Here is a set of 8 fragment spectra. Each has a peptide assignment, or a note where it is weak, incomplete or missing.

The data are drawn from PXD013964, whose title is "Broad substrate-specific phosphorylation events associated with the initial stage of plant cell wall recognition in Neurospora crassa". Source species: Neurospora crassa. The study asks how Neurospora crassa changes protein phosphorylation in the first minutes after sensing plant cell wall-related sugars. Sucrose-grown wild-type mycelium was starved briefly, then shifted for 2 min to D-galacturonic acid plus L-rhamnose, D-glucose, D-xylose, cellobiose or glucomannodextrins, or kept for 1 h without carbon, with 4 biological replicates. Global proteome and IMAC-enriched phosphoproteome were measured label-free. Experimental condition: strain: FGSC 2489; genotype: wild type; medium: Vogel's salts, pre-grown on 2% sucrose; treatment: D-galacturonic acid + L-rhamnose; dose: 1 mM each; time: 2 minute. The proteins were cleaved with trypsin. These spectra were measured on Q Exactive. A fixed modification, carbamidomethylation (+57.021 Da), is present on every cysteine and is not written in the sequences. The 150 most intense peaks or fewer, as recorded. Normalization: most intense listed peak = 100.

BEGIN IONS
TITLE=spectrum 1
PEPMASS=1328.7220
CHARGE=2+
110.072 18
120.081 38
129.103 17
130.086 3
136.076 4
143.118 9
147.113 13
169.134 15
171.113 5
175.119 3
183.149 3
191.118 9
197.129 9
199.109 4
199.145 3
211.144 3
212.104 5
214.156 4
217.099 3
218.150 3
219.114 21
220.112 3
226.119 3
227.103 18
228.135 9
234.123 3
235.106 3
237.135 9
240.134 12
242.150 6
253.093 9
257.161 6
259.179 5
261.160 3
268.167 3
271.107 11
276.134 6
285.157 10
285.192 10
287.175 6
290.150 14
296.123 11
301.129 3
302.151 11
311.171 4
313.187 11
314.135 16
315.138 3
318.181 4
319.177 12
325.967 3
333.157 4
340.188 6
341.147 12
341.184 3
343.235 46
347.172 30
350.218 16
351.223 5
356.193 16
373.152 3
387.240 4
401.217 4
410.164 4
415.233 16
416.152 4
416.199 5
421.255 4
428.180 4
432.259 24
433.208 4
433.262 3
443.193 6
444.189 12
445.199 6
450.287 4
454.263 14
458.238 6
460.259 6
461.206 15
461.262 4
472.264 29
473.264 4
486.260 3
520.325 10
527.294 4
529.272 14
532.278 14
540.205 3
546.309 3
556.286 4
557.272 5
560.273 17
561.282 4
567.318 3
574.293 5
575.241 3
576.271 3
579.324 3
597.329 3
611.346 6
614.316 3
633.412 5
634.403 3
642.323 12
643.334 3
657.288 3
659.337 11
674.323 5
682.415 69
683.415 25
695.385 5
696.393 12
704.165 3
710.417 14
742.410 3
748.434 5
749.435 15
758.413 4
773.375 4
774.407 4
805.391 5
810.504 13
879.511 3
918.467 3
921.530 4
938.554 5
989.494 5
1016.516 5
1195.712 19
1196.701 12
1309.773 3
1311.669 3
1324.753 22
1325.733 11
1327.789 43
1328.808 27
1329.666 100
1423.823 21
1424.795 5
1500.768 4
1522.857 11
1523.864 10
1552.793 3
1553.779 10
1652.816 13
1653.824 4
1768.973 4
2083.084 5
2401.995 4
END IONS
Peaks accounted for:
147.11	y1 +K
343.24	y3 +PV
682.42	y6 +PLE
810.50	y7 +K
938.55	y8 +Q
1195.71	y11 +GTV
1324.75	y12 +E
1423.82	y13 +V
1522.86	y14 +V
219.11	b2 +FA
290.15	b3 +A
347.17	b4 +G
460.26	b5 +I
574.29	b6 +N
129.10	y1-H2O
130.09	y1-NH3
454.26	y4-H2O
921.53	y8-NH3
556.29	b6-H2O
557.27	b6-NH3
1500.77	b15-NH3
191.12	a2
319.18	a4
432.26	a5
242.15	internal AGI
285.16	internal GIN
296.12	internal PES-H2O
313.19	internal AAGI
314.14	internal PES
340.19	internal PLE
341.15	internal NPE
356.19	internal AGIN
428.18	internal NPES
461.21	internal PESF
560.27	internal PESFV
659.34	internal PESFVV
120.08	immonium F
315.14	internal PES M+1
433.26	a5 M+1
461.26	b5 M+1
683.42	y6 M+1
1523.86	y14 M+1
ID: FAAGINPESFVVVEGTVQKPLEPVK isolated at M+1 0.99

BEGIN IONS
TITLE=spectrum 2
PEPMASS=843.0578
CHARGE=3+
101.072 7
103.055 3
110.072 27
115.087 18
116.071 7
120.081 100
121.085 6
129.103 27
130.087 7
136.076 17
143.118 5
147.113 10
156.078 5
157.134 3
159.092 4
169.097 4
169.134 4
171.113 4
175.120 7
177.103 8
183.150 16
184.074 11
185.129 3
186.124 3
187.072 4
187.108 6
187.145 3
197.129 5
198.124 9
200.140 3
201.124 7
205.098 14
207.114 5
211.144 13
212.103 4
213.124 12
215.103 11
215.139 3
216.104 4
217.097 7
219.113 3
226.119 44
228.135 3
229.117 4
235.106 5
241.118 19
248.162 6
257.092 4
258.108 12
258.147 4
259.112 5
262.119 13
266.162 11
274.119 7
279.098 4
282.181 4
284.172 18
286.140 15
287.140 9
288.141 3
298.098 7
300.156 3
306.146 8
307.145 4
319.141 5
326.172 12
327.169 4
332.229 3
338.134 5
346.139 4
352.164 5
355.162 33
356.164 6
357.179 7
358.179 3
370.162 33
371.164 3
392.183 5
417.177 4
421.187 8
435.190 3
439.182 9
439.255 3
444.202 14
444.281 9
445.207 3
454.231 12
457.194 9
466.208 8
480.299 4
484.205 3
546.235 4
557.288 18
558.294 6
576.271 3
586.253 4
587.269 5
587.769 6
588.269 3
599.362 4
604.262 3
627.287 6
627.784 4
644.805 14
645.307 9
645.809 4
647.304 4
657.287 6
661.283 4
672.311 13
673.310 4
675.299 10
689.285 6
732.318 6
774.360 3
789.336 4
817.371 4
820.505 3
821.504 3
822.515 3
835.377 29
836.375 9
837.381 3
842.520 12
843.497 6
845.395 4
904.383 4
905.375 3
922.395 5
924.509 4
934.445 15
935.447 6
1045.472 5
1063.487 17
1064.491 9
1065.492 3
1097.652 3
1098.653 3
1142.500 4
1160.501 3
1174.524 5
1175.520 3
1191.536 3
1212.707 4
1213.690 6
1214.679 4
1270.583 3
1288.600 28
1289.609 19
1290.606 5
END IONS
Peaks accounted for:
147.11	y1 +K
284.17	y2 +H
444.20	y3 +C
557.29	y4 +L
672.31	y5 +D
934.45	y7 +VY
1063.49	y8 +E
1191.54	y9 +Q
1288.60	y10 +P
644.81	y10^2+
205.10	b2 +FG
352.16	b3 +F
466.21	b4 +N
922.40	b8
129.10	y1-H2O
130.09	y1-NH3
266.16	y2-H2O
817.37	y6-H2O
1045.47	y8-H2O
1174.52	y9-NH3
587.27	y9-H2O^2+
587.77	y9-NH3^2+
1270.58	y10-H2O
546.24	b5-NH3
689.29	b6-NH3
904.38	b8-H2O
905.38	b8-NH3
177.10	a2
306.15	internal SFA
319.14	internal GFN
355.16	internal NPE[+14.0157]
357.18	internal QEV
370.16	internal PE[+14.0157]E
392.18	internal EVY
435.19	internal ESFA
454.23	internal VPQE
457.19	internal PE[+14.0157]ES
484.21	internal NPE[+14.0157]E
604.26	internal PE[+14.0157]ESF
675.30	internal PE[+14.0157]ESFA
732.32	internal PQEVYD
101.07	immonium Q
110.07	immonium H
120.08	immonium F
136.08	immonium Y
121.09	immonium F M+1
356.16	internal NPE[+14.0157] M+1
358.18	internal QEV M+1
371.16	internal PE[+14.0157]E M+1
445.21	y3 M+1
558.29	y4 M+1
588.27	y9-NH3^2+ M+1
645.31	y10^2+ M+1
645.81	y10^2+ M+2
673.31	y5 M+1
935.45	y7 M+1
1064.49	y8 M+1
1065.49	y8 M+2
1175.52	y9-NH3 M+1
1289.61	y10 M+1
1290.61	y10 M+2
ID: FGFNPE[+14.0157]ESFAVPQEVYDLCHK 0.45; else FGFNPEE[+14.0157]SFAVPQEVYDLCHK 0.40
Positional isomers that this scan does not fully resolve.

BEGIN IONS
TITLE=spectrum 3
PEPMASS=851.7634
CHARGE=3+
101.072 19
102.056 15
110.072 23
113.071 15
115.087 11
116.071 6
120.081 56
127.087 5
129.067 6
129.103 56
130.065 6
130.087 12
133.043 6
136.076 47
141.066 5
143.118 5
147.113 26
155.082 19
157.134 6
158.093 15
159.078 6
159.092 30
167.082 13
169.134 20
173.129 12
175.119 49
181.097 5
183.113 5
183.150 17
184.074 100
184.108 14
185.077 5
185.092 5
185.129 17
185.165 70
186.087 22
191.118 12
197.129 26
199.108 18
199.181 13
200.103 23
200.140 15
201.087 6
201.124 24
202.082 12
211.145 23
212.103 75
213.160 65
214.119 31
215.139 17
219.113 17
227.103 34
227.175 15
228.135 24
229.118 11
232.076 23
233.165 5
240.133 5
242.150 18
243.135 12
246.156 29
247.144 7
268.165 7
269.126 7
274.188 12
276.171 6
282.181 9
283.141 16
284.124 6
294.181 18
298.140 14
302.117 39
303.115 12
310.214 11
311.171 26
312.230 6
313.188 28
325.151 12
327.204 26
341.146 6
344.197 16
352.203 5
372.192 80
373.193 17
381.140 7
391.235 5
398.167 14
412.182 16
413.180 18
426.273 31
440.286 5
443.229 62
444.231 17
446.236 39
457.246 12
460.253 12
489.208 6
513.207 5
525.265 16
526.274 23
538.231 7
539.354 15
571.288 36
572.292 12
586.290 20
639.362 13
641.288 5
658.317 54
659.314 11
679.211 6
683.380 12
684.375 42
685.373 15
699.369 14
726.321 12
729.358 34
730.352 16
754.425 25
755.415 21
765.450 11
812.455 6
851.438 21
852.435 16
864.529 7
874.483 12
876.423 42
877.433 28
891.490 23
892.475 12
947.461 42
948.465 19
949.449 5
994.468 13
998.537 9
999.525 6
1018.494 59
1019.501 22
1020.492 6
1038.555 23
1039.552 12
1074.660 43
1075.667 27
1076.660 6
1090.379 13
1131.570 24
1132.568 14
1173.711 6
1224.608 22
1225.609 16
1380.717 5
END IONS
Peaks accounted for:
147.11	y1 +K
294.18	y2 +F
457.25	y3 +Y
586.29	y4 +E
699.37	y5 +I
812.46	y6 +L
998.54	y7 +W
213.16	b2 +VI
312.23	b3 +V
426.27	b4 +N
539.35	b5 +I
129.10	y1-H2O
130.09	y1-NH3
276.17	y2-H2O
185.17	a2
102.06	immonium E
120.08	immonium F
136.08	immonium Y
159.09	immonium W
ID: VIVNIPGM[+15.9949]PN[+0.9840]YNPEWLIEYFK 0.45; else VIVNIPGM[+15.9949]PNYN[+0.9840]PEWLIEYFK 0.20; else VIVNIPGM[+15.9949]PNYNPEWLIEYFK isolated at M+1 0.20; else anything else 0.15
A deamidated peptide is hard to tell from a heavier isotope of the unmodified one.

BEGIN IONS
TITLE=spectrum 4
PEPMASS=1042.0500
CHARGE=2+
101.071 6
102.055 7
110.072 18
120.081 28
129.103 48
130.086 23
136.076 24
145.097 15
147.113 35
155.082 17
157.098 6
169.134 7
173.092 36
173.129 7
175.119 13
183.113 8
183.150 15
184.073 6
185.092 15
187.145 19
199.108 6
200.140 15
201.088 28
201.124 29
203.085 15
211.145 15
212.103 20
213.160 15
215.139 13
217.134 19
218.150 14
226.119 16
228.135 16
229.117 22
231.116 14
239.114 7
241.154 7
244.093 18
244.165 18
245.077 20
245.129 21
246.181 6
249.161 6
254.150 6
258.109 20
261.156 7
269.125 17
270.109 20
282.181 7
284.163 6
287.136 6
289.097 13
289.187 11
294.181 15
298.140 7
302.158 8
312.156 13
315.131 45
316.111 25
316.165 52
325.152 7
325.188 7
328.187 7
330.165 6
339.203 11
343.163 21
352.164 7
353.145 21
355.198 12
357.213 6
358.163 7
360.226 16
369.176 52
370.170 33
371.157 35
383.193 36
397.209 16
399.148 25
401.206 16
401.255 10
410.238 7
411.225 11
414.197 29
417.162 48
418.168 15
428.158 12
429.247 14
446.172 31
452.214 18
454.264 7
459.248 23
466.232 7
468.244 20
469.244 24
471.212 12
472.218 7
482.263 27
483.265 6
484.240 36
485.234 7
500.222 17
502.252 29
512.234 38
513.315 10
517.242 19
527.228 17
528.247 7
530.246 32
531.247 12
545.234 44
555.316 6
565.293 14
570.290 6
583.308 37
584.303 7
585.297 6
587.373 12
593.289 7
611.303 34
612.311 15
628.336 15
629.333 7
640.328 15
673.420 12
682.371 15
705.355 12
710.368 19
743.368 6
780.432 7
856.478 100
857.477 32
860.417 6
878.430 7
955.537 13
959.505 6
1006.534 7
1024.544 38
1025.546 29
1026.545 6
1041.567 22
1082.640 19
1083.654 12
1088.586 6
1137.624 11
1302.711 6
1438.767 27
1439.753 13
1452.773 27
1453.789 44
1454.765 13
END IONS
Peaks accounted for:
147.11	y1 +K
513.32	y4 +KTH
628.34	y5 +D
743.37	y6 +D
1024.54	y9 +PLA
1137.62	y10 +L
1452.77	y13 +PFA
173.09	b2 +TA
417.16	b4 +ED
530.25	b5 +L
129.10	y1-H2O
130.09	y1-NH3
1006.53	y9-H2O
155.08	b2-H2O
399.15	b4-H2O
512.23	b5-H2O
611.30	b6-H2O
145.10	a2
502.25	a5
282.18	internal ALP
316.17	internal PFA
328.19	internal DLV
358.16	internal EDL
397.21	internal PLAD
429.25	internal PFAL
640.33	internal PLADDK
102.06	immonium E
110.07	immonium H
120.08	immonium F
418.17	b4 M+1
531.25	b5 M+1
612.31	b6-H2O M+1
1025.55	y9 M+1
1026.55	y9 M+2
ID: TAEDLVPFALPLADDKTHK isolated at M+2 0.99

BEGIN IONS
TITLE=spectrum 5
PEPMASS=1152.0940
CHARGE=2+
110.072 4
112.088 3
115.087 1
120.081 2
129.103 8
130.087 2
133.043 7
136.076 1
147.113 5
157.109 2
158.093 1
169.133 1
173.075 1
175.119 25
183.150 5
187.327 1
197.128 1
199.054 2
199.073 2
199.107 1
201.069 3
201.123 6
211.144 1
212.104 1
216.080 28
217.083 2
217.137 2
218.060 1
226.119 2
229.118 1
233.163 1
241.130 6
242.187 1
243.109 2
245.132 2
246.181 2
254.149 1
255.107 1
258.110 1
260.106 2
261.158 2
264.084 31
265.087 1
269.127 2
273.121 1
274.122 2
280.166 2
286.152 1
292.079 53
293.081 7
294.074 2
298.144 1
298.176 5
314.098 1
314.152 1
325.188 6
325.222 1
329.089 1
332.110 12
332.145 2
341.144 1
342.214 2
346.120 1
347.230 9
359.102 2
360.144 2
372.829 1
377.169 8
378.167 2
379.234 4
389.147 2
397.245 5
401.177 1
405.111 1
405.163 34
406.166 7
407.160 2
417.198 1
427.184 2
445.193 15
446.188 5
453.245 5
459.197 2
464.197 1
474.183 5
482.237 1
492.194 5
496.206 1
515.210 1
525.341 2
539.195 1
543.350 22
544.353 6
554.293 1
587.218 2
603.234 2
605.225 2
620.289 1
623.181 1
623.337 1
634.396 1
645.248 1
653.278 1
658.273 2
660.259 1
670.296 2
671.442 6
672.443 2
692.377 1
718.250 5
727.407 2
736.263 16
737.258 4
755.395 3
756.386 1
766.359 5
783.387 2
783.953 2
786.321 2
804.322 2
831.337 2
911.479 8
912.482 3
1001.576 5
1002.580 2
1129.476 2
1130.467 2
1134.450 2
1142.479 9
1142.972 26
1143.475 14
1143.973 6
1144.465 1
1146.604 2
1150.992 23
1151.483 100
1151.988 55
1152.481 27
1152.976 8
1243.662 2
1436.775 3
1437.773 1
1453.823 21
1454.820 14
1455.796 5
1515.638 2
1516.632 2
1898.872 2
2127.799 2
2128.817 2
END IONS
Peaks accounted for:
147.11	y1 +K
246.18	y2 +V
347.23	y3 +T
543.35	y5 +PV
671.44	y6 +K
1001.58	y9 +GCL
1243.66	y11 +NQ
1453.82	y13 +PL
727.41	y13^2+
783.95	y14^2+ +I
292.08	b2 +CM
405.16	b3 +I
492.19	b4 +S
736.26	b6 +ED
129.10	y1-H2O
130.09	y1-NH3
525.34	y5-H2O
1436.78	y13-NH3
474.18	b4-H2O
603.23	b5-H2O
718.25	b6-H2O
831.34	b7-H2O
133.04	a1
264.08	a2
377.17	a3
464.20	a4
169.13	internal PV-CO
183.15	internal IP-CO
197.13	internal PV
199.07	internal SE-H2O
201.12	internal IS
211.14	internal IP
217.08	internal SE
217.14	internal MI-CO
218.06	internal GC
229.12	internal DI
242.19	internal LK
243.11	internal NQ
245.13	internal MI
274.12	internal CL
280.17	internal PVT-H2O
298.18	internal PVT
314.10	internal SED-H2O
325.19	internal PLN
325.22	internal KPV
332.11	internal SED
346.12	internal QGC
397.25	internal PVTV
445.19	internal ISED
453.25	internal PLNQ
670.30	internal PLNQGC
265.09	a2 M+1
293.08	b2 M+1
406.17	b3 M+1
544.35	y5 M+1
672.44	y6 M+1
1002.58	y9 M+1
1437.77	y13-NH3 M+1
1454.82	y13 M+1
ID: CMISEDIPLNQGCLKPVTVK isolated at M+1 0.99

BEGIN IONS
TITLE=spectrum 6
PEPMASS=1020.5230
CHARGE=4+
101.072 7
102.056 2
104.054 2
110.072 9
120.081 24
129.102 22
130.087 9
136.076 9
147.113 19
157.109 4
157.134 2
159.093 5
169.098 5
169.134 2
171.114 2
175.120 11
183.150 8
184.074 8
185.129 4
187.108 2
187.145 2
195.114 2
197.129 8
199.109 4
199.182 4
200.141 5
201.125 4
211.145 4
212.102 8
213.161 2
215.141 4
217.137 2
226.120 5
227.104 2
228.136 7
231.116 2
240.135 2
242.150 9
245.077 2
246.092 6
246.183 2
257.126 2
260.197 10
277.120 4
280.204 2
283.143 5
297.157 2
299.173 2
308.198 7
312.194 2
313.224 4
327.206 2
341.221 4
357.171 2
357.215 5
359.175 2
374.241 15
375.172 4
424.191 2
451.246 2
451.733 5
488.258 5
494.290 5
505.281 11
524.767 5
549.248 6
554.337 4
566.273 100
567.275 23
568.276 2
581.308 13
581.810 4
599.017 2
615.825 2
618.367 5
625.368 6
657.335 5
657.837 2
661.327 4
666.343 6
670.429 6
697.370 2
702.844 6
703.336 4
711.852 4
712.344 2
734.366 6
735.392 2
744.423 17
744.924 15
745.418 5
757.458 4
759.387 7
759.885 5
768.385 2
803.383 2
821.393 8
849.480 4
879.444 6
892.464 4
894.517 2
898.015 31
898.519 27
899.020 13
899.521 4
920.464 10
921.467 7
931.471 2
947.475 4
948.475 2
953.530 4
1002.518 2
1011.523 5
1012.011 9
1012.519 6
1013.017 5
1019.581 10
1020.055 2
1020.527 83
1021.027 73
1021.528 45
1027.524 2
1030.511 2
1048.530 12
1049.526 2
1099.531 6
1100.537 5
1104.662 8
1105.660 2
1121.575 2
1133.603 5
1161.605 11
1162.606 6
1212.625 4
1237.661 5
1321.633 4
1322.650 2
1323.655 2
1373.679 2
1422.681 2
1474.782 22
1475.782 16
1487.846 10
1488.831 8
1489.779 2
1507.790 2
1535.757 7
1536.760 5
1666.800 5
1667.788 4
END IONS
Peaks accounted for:
175.12	y1 +R
670.43	y6
757.46	y7 +S
894.52	y8 +H
1104.66	y10 +PI
1487.85	y14
744.42	y14^2+
849.48	y16^2+ +PI
898.02	y17^2+ +P
599.02	y17^3+
1489.78	y26^2+
554.34	b5
625.37	b6 +A
1099.53	b10
1212.63	b11 +L
1535.76	b27^2+
157.11	y1-H2O
327.21	y6-NH3^2+
953.53	y18-H2O^2+
297.16	internal PQA
308.20	internal PPI
424.19	internal FEF
101.07	immonium Q
102.06	immonium E
110.07	immonium H
120.08	immonium F
744.92	y14^2+ M+1
898.52	y17^2+ M+1
899.02	y17^2+ M+2
899.52	y17^2+ M+3
1100.54	b10 M+1
1105.66	y10 M+1
ID: KPNTLATEEDLQQFEFFDEPPIPQASPIHSPALLTR isolated at M+2 0.90

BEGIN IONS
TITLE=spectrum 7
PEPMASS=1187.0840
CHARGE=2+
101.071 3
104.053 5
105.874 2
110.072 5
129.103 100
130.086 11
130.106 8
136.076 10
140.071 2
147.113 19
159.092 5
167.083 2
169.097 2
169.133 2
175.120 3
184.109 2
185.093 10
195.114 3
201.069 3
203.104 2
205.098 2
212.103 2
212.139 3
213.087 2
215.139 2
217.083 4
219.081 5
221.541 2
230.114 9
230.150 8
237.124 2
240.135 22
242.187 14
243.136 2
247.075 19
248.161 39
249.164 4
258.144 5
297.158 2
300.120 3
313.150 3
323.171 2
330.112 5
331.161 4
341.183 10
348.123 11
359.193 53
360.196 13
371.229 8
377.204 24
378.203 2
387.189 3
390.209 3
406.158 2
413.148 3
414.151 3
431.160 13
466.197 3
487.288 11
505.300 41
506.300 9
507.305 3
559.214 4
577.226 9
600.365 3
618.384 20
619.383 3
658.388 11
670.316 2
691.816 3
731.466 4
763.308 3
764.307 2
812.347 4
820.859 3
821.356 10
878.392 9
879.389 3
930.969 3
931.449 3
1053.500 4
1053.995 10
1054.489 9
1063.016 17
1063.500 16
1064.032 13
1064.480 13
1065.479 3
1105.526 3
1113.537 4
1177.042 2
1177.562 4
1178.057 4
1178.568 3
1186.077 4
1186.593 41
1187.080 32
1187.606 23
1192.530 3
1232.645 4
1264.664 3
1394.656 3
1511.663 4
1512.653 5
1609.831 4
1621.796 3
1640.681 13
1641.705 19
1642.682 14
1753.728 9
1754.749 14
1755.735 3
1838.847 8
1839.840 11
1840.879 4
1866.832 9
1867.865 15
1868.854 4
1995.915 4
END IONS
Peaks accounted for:
147.11	y1 +K
248.16	y2 +T
377.20	y3 +E
505.30	y4 +K
618.38	y5 +I
731.47	y6 +I
1609.83	y13
247.08	b2 +MD
348.12	b3 +T
577.23	b5 +TQ
763.31	b6 +W
1512.65	b12
1641.71	b13 +E
821.36	b13^2+
1754.75	b14 +I
1867.87	b15 +I
1995.92	b16 +K
1063.02	b17^2+ +E
1113.54	b18^2+ +T
129.10	y1-H2O
130.09	y1-NH3
230.15	y2-H2O
359.19	y3-H2O
487.29	y4-H2O
600.37	y5-H2O
330.11	b3-H2O
431.16	b4-H2O
559.21	b5-H2O
812.35	b13-H2O^2+
1054.00	b17-H2O^2+
219.08	a2
1177.56	precursor-H2O^2+
185.09	internal TT-H2O
203.10	internal TT
212.10	internal TQ-H2O
215.14	internal EI-CO
217.08	internal DT
230.11	internal TQ
240.14	internal KE-H2O
242.19	internal IK
243.14	internal EI
258.14	internal KE
313.15	internal TTQ-H2O
331.16	internal TTQ
371.23	internal IKE
101.07	immonium Q
104.05	immonium M
159.09	immonium W
130.11	y1-H2O M+1
249.16	y2 M+1
360.20	y3-H2O M+1
506.30	y4 M+1
507.31	y4 M+2
619.38	y5 M+1
764.31	b6 M+1
1054.49	b17-H2O^2+ M+1
1178.06	precursor-H2O^2+ M+1
1178.57	precursor-H2O^2+ M+2
1868.85	b15 M+1
ID: MDTTQWSQ[+0.9840]TRFEEIIKETK isolated at M+1 0.85; else anything else 0.15

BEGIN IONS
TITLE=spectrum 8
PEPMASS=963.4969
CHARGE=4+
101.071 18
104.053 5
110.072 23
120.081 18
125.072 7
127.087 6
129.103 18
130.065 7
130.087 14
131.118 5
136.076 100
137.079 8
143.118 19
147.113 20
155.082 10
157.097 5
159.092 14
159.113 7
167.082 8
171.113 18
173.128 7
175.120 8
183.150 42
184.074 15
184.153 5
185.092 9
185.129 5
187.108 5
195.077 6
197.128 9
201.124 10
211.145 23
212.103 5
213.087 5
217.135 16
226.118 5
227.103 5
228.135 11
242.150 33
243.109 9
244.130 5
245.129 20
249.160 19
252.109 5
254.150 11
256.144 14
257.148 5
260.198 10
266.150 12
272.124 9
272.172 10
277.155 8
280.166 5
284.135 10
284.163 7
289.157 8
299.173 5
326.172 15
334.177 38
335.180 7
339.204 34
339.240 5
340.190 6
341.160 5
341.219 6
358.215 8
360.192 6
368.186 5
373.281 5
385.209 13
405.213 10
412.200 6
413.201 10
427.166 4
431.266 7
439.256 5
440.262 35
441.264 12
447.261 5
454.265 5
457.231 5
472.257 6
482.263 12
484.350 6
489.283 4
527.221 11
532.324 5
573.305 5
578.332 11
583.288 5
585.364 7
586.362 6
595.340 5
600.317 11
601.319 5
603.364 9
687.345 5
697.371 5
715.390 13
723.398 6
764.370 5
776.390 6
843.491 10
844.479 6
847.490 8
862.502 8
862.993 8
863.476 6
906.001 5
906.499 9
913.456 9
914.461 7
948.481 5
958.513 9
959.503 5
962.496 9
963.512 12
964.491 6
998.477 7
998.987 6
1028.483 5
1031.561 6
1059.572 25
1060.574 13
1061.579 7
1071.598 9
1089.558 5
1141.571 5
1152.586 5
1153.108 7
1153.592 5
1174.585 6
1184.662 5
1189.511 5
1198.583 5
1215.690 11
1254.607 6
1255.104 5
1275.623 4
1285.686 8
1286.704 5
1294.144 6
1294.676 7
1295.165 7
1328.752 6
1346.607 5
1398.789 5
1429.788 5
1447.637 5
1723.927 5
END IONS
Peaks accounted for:
147.11	y1 +K
260.20	y2 +I
431.27	y4 +GN
578.33	y5 +F
715.39	y6 +H
843.49	y7 +K
958.51	y8 +D
1071.60	y9 +L
862.50	y15^2+
906.00	y16^2+ +S
171.11	b2 +GI
334.18	b3 +Y
447.26	b4 +I
129.10	y1-H2O
130.09	y1-NH3
143.12	a2
242.15	internal IAG
326.17	internal PLD
341.16	internal PWG
358.22	internal PFI
405.21	internal YIAG
412.20	internal QPW
413.20	internal SPLD
439.26	internal PLDL
472.26	internal PFIN
600.32	internal PFINQ
697.37	internal PFINQP
101.07	immonium Q
110.07	immonium H
120.08	immonium F
136.08	immonium Y
159.09	immonium W
137.08	immonium Y M+1
335.18	b3 M+1
601.32	internal PFINQ M+1
906.50	y16^2+ M+1
ID: GIYIAGSPFINQPWGADSYSPLDLTLLDKHFGNIK isolated at M+3 0.45; else GIYIAGSPFIN[+0.9840]QPWGADSYSPLDLTLLDKHFGNIK isolated at M+2 0.35; else GIYIAGSPFINQ[+0.9840]PWGADSYSPLDLTLLDKHFGNIK isolated at M+2 0.05
A deamidated peptide is hard to tell from a heavier isotope of the unmodified one.